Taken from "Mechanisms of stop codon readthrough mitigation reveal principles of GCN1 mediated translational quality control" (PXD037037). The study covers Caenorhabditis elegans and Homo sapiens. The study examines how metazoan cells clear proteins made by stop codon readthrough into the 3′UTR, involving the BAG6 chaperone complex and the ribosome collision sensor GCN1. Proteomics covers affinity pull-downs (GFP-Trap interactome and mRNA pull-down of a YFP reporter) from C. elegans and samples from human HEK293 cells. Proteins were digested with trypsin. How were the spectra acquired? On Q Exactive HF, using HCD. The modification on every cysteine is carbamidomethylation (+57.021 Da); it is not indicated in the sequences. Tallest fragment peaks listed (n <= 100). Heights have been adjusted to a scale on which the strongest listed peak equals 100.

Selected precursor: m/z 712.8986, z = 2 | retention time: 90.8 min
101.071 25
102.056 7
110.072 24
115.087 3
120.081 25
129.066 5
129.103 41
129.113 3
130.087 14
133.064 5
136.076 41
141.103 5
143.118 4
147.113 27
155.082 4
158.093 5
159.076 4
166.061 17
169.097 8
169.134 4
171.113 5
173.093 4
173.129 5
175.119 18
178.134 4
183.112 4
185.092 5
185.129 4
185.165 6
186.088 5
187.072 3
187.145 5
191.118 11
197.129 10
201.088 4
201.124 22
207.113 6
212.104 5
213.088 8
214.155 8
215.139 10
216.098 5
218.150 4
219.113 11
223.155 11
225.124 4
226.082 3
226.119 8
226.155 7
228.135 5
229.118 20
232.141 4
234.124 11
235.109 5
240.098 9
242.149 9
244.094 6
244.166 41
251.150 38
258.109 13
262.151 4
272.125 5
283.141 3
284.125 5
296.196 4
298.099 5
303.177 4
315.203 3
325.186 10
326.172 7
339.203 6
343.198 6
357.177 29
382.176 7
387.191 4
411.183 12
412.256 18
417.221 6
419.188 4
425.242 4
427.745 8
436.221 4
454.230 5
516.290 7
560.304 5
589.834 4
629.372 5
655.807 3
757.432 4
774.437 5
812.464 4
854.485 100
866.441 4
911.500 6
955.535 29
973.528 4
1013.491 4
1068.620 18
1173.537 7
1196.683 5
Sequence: VEQLTPQLVNAGR (99%)
Calculated monoisotopic mass: 1423.7783 Da; Mass error: +3.0 ppm; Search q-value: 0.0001; Organism: Caenorhabditis elegans; Precursor neutral mass: 1423.783 Da; Order not shown by the fragments: V1-E2
Labelled peaks:
mz,ion
101.071,Imm-Q
102.056,Imm-E
129.113,Imm-R
158.093,y1-NH3
175.119,y1
201.124,a2
229.118,b2
232.141,y2
303.177,y3
325.186,int QLT-H2O
339.203,int PQL
343.198,int QLT
357.177,b3
417.221,y4
427.745,y8++
516.290,y5
589.834,y11-H2O++
629.372,y6
757.432,y7
854.485,y8
955.535,y9
1068.620,y10
1196.683,y11